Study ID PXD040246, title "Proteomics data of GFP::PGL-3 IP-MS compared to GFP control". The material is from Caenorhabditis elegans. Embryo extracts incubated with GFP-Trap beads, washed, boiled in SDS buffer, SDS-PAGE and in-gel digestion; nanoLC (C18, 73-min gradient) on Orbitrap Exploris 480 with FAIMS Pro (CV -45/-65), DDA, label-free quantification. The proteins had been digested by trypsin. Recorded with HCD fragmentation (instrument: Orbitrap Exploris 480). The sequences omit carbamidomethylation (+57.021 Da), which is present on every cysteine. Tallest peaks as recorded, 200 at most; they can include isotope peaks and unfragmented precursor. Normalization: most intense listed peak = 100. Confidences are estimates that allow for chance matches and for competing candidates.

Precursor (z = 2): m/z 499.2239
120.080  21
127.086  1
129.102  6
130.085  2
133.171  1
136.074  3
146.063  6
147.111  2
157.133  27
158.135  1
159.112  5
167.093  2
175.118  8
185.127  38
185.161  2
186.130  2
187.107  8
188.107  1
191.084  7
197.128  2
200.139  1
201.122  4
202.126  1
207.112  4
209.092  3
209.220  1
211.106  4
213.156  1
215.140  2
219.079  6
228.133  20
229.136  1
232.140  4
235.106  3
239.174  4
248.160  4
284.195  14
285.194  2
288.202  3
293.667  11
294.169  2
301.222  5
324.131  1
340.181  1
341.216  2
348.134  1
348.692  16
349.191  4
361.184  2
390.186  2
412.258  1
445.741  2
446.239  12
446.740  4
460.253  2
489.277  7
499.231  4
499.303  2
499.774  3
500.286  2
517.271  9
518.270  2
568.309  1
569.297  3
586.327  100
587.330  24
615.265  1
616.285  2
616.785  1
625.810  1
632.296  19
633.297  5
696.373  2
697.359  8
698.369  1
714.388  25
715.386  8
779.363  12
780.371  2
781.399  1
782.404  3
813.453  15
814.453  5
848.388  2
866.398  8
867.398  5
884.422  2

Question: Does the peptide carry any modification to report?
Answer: Yes, as follows: deamidation on N4.

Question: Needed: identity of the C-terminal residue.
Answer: R, arginine.

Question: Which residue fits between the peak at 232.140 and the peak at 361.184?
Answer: A difference of 129.044 is observed; it matches glutamate (E), residue mass 129.043.

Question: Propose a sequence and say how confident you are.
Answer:
- MSFN(deam)GVEGR (confidence 99%)

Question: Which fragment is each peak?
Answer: 120.080 (immonium F), 632.296 (y6), 779.363 (y7), 517.271 (y5), 866.398 (y8), 175.118 (y1), 191.084 (a2), 219.079 (b2), 633.297 (y6+i), 867.398 (y8+i), 232.140 (y2), 780.371 (y7+i), 518.270 (y5+i), 390.186 (y7(2+)), 460.253 (y4), 361.184 (y3), 848.388 (y8-H2O), 348.134 (b3-H2O), 615.265 (y6-NH3)

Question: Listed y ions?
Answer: y1, y2, y3, y4, y5, y6, y7 and y8.

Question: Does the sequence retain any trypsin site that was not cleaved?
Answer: No site was missed.

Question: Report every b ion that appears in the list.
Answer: b2.